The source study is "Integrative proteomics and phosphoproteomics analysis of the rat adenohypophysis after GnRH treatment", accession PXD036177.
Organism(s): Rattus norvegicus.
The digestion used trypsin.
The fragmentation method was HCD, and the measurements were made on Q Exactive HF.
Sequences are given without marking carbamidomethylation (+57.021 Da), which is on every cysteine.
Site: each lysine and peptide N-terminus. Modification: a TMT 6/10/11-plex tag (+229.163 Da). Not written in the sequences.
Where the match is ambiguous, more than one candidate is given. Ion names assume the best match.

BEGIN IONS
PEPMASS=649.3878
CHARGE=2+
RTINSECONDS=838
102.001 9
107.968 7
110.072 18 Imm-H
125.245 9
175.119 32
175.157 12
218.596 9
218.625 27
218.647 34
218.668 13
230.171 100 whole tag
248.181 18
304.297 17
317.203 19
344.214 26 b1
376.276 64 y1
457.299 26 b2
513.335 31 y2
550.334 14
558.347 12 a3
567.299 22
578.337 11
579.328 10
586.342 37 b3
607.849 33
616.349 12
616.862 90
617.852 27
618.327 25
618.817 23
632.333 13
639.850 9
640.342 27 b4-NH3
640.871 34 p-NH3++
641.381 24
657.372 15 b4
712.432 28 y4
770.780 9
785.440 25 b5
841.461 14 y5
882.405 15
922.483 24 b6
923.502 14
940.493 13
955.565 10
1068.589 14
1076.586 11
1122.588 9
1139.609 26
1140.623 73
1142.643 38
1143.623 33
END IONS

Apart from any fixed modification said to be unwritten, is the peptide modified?
Nope.

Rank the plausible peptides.
NLEAQHK
Reliability: 0.99

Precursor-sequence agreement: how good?
The error is +4.2 ppm, given a calculated m/z of 649.3851.